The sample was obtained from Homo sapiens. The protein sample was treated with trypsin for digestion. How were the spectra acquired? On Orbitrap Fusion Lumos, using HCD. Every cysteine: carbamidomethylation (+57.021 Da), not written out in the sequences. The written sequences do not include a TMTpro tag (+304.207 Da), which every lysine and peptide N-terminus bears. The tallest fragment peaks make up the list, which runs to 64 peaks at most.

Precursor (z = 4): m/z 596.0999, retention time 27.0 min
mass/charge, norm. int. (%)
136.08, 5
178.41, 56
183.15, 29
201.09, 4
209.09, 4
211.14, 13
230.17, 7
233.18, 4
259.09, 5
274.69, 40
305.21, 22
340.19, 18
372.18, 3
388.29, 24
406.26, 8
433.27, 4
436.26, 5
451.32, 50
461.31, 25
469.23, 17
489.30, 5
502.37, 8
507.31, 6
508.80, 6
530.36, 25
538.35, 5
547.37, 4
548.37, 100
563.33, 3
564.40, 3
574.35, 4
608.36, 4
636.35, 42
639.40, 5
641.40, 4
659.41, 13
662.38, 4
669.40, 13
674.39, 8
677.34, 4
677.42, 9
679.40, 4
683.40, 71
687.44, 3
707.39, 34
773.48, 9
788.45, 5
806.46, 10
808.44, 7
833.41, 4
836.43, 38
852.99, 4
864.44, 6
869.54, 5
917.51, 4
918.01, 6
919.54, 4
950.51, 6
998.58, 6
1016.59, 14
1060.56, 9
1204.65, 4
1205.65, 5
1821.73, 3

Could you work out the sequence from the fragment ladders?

Converting the precursor at m/z 596.0999 (4+) to neutral mass gives 2380.370 Da.

In the y series, reading runs from the C-terminus and begins at water plus a proton (19.018):
y1 451.32: +432.30 = K(+304.21)
y2 548.37: +97.05 = P
y3 677.42: +129.05 = E
y4 806.46: +129.04 = E
y5 919.54: +113.08 = L/I
y6 1016.59: +97.05 = P
Final y -> MH+: 1364.79 = residues left unassigned

The b ladder begins at 1.007 (a proton) and is read from the N-terminus:
b1 406.26: +405.25 = T with the terminal +304.21
b2 507.31: +101.05 = T
b3 636.35: +129.04 = E
b4 707.39: +71.04 = A
b5 836.43: +129.04 = E

Between the cleavages of b 836.43 and y 1016.59, by the precursor mass: 529.37 = possibly K(+304.21) + P

Sequence with mass gaps: TTEAE{529.37}PLEEPK. L = Leu or Ile.

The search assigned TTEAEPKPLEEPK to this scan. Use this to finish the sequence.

PK(+304.21) weighs 529.355, for the gap of 529.37.
Calculated mass 2380.367 Da; observed 2380.370 Da.

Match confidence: confident
Peaks accounted for: 451.32 = y1 | 548.37 = y2 | 274.69 = y2++ | 677.42 = y3 | 806.46 = y4 | 919.54 = y5 | 1016.59 = y6 | 508.80 = y6++ | 773.48 = y8++ | 406.26 = b1 | 507.31 = b2 | 636.35 = b3 | 707.39 = b4 | 836.43 = b5 | 683.40 = b7++ | 852.99 = b10++ | 917.51 = b11++ | 530.36 = y2-H2O | 659.41 = y3-H2O | 788.45 = y4-H2O | 998.58 = y6-H2O | 489.30 = b2-H2O | 674.39 = b7-H2O++ | 608.36 = a3 | 679.40 = a4 | 808.44 = a5 | 183.15 = int. PL-CO | 201.09 = int. EA | 211.14 = int. PL | 259.09 = int. EE | 340.19 = int. PLE | 372.18 = int. LEE | 469.23 = int. PLEE | 869.54 = int. PKPLE | 305.21 = cleaved tag | 918.01 = b11++ M+1